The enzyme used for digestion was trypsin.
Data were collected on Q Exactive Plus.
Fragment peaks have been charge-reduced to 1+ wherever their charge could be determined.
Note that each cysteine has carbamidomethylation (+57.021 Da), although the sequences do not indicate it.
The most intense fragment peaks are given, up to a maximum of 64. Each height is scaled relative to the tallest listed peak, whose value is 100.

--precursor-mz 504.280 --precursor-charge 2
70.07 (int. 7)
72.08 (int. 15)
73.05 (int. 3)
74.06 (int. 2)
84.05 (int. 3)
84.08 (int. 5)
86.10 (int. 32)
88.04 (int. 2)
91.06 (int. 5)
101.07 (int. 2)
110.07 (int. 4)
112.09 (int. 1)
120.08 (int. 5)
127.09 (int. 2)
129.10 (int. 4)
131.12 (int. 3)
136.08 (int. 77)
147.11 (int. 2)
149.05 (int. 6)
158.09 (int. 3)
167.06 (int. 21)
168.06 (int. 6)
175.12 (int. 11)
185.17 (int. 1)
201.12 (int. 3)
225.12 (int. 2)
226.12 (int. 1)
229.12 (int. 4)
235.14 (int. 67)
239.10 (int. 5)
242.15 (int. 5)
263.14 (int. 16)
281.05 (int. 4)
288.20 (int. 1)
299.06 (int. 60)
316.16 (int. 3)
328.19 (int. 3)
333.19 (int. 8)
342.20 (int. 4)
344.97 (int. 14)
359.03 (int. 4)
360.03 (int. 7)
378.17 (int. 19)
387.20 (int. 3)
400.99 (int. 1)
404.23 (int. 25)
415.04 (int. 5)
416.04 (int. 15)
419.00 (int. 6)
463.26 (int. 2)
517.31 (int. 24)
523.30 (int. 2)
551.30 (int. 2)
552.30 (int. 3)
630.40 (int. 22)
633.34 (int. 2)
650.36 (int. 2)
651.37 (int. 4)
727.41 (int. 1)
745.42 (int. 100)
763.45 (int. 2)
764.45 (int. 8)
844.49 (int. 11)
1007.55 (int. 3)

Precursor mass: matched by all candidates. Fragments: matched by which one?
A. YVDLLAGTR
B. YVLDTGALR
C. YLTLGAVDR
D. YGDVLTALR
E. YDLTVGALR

YVDLLAGTR, candidate A.

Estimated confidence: 0.99
Explained peaks: {"72.08": "V immonium", "74.06": "T immonium", "86.10": "L/I immonium", "88.04": "D immonium", "112.09": "R-NH3 immonium", "136.08": "Y immonium", "158.09": "y1-NH3", "175.12": "y1", "201.12": "int. DL-CO", "229.12": "int. DL", "235.14": "a2", "242.15": "int. LAG", "263.14": "b2", "316.16": "y3-NH3", "328.19": "int. VDL", "333.19": "y3", "342.20": "int. DLL", "378.17": "b3", "387.20": "y4-NH3", "404.23": "y4", "517.31": "y5", "630.40": "y6", "727.41": "y7-H2O", "745.42": "y7", "844.49": "y8", "1007.55": "p"}